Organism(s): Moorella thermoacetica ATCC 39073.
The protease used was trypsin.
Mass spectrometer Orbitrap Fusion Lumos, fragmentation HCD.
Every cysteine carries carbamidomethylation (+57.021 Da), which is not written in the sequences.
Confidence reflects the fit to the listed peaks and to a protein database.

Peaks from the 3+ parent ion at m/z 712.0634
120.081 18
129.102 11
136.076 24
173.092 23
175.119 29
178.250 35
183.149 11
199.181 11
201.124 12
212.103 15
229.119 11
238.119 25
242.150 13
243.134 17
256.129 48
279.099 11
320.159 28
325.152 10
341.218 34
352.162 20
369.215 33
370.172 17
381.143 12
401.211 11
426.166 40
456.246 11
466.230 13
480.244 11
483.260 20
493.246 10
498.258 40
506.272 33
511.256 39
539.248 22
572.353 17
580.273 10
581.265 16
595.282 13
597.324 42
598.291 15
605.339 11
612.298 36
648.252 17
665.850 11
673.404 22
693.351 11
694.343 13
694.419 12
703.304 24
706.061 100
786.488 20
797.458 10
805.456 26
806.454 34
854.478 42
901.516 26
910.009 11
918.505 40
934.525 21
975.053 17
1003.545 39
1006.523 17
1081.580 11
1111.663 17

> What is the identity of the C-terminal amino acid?
Arginine (R).

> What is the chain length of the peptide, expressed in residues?
19 residues in total.

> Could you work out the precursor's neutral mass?
2133.168 Da [(m/z − 1.00728) × 3].

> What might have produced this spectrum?
#1 QGLQNTRPQPLDLTGINLR, 99%

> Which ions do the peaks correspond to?
y1	175.119
internal INL	341.218
y5	572.353
internal PLDLTG	597.324
b12-H2O++	665.850
y6	673.404
parent-H2O+++	706.061
y7	786.488
y14++	797.458
y15++	854.478
y8	901.516
y16-NH3++	910.009
y16++	918.505
y17++	975.053
y18++	1003.545
b9-NH3	1006.523
y10	1111.663

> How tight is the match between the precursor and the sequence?
The computed m/z is 712.0624; the error is therefore +1.4 ppm.

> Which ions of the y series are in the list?
y1, y5, y6, y7, y8, y10, y14, y15, y16, y17 and y18.

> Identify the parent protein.
Sigma54 specific transcriptional regulator, Fis family (Moth_1713, Q2RHS4), residues 321 to 339 (other genes whose proteins hold it: 2).